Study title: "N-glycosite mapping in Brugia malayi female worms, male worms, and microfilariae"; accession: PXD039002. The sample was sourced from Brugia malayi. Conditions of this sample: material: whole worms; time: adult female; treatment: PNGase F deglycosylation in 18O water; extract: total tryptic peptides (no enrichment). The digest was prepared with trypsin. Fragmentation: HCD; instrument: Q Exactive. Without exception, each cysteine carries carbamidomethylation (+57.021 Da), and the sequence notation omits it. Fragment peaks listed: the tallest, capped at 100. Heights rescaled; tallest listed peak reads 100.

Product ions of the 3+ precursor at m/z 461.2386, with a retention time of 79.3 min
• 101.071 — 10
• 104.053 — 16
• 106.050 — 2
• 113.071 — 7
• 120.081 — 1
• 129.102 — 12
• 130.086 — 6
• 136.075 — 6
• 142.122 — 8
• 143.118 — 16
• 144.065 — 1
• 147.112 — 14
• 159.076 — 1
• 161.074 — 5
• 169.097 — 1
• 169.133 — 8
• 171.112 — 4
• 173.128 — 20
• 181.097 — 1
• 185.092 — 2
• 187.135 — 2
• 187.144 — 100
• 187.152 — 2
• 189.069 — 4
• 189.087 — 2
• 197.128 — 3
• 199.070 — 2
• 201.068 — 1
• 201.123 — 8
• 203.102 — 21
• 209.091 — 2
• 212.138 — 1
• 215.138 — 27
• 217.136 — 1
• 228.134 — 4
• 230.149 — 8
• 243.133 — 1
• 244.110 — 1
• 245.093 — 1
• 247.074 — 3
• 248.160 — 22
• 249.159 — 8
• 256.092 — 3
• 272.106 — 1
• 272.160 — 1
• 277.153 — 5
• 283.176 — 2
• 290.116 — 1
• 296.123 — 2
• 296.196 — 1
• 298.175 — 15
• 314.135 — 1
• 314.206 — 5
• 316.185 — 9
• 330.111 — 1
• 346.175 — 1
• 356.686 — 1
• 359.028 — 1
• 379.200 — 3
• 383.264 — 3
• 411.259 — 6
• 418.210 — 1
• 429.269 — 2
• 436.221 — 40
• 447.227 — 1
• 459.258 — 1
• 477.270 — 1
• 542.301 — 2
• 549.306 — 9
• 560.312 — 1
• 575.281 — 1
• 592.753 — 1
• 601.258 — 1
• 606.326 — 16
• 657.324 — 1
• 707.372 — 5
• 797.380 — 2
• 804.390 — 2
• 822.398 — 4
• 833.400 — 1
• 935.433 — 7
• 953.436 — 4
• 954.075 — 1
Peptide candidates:
- TLTIMDTGIGMTK - confident, 99%
PTMs: none; Theoretical neutral mass: 1380.6993 Da; Explained intensity: 71%; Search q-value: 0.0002; Observed mass: 1380.694 Da; Order not fixed by the main ion series: T1-L2
Labelled peaks: 104.053 -> immonium M, 129.102 -> y_1-18, 130.086 -> y_1-17, 143.118 -> internal-GI-28, 147.112 -> y_1, 159.076 -> internal-TG, 161.074 -> internal-GM-28, 171.112 -> internal-GI, 181.097 -> y_3-18(2+), 187.144 -> a_2, 189.069 -> internal-GM, 197.128 -> b_2-18, 215.138 -> b_2, 228.134 -> internal-GIG, 230.149 -> y_2-18, 247.074 -> internal-MD, 248.160 -> y_2, 272.106 -> internal-GMT-18, 272.160 -> internal-TGI, 290.116 -> internal-GMT, 298.175 -> b_3-18, 316.185 -> b_3, 346.175 -> internal-TIM, 379.200 -> y_3, 411.259 -> b_4-18, 418.210 -> y_4-18, 429.269 -> b_4, 436.221 -> y_4, 542.301 -> b_5-18, 549.306 -> y_5, 560.312 -> b_5, 575.281 -> y_11-18(2+), 606.326 -> y_6, 657.324 -> b_6-18, 707.372 -> y_7, 804.390 -> y_8-18, 822.398 -> y_8, 833.400 -> b_8, 935.433 -> y_9-18, 953.436 -> y_9